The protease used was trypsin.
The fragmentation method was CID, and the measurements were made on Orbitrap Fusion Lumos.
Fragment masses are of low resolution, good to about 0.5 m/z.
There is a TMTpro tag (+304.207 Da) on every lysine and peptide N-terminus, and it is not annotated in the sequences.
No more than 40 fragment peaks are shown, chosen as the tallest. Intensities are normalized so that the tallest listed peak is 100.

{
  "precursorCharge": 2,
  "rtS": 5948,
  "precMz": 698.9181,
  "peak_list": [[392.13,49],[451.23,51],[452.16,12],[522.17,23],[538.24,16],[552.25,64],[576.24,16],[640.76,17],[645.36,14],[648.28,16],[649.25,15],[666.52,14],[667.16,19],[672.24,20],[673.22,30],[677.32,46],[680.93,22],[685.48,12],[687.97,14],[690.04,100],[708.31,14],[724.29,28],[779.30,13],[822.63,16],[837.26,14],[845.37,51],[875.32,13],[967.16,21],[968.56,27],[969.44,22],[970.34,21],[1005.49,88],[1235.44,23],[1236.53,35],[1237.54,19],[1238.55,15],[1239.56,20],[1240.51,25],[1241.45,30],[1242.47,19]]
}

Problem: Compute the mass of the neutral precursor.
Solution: It comes to 1395.822 Da, via (m/z − 1.00728) × 2.

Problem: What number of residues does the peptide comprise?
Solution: 8 residues long.

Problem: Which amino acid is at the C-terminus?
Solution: That is lysine (K).

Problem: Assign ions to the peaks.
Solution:
451.23: y1
552.25: y2
667.16: y3
724.29: y4
837.26: y5
1005.49: y7
392.13: b1
673.22: b4
845.37: b6
645.36: a4
690.04: prec-18(2+)
452.16: y1 M+1

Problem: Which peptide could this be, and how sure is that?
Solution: {"SPALGDTK": "99%"}

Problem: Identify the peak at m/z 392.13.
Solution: The m/z 392.13 peak is b1, meaning the first residue (S), charge 1+.

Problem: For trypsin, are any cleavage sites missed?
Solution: No.